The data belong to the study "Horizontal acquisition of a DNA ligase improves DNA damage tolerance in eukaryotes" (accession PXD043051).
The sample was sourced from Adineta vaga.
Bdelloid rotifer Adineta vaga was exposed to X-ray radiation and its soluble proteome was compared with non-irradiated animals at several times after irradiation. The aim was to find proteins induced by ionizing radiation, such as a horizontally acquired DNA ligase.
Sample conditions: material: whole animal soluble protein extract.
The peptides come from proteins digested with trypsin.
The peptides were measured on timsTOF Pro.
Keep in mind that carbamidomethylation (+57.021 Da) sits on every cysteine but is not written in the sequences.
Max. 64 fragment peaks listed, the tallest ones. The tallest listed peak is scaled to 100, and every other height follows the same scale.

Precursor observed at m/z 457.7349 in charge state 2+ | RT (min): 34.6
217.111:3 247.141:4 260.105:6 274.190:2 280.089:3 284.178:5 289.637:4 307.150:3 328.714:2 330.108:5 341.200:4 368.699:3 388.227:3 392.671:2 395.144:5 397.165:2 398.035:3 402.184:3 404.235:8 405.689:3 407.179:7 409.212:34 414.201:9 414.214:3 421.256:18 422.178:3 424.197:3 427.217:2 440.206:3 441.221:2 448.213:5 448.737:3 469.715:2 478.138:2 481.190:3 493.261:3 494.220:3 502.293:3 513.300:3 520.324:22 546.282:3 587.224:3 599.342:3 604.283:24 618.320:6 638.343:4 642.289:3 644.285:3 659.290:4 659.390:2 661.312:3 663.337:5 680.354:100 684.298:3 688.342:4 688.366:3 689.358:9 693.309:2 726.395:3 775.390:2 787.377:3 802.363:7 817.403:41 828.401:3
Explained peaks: 274.19 y2 +VR; 421.26 y3 +F; 520.32 y4 +V; 680.35 y5 +C; 817.40 y6 +H; 409.21 y6++; 395.14 b3 +PHC; 494.22 b4 +V; 404.24 y3-NH3; 663.34 y5-NH3; 217.11 b2-H2O; 448.74 parent-H2O++; 260.11 internal CV; 397.17 internal HCV
Sequence: PHCVFVR
Estimated confidence: 98%
Calculated monoisotopic mass: 913.4592 Da
Bonds covered: 5 of 6
Cleavage: one end was not made by the enzyme
Stretches of unproven order: V6-R7